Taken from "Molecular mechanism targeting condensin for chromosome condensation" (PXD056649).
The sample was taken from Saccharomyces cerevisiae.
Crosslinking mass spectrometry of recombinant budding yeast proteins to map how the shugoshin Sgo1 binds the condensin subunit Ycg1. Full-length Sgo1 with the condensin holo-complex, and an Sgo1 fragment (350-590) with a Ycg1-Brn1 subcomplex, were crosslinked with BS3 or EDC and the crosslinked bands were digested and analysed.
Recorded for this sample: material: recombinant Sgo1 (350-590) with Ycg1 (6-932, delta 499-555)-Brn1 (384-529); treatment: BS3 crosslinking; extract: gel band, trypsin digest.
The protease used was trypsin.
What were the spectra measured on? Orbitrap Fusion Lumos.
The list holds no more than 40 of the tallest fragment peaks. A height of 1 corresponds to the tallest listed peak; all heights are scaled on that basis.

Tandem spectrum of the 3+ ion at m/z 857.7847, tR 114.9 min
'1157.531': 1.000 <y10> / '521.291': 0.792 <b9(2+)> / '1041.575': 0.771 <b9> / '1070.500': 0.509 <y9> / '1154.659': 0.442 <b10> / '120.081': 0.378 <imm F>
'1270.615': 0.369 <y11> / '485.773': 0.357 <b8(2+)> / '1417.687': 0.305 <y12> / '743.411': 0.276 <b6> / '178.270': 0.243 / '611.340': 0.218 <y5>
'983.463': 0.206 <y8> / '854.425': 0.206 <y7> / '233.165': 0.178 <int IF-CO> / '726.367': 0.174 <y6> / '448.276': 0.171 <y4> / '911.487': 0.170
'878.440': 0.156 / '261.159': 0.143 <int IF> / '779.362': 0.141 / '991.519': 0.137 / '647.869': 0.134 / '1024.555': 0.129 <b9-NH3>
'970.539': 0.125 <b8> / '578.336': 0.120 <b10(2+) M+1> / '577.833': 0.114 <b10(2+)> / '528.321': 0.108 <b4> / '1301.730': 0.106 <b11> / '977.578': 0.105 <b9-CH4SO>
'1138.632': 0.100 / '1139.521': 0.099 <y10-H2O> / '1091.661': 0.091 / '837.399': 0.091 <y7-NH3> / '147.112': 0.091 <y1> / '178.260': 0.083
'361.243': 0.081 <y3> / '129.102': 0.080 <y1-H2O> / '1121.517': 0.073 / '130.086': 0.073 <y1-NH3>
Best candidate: [+26.0157]-KM[+15.9949]IITNINAIFLSSEQDYSTLK, likely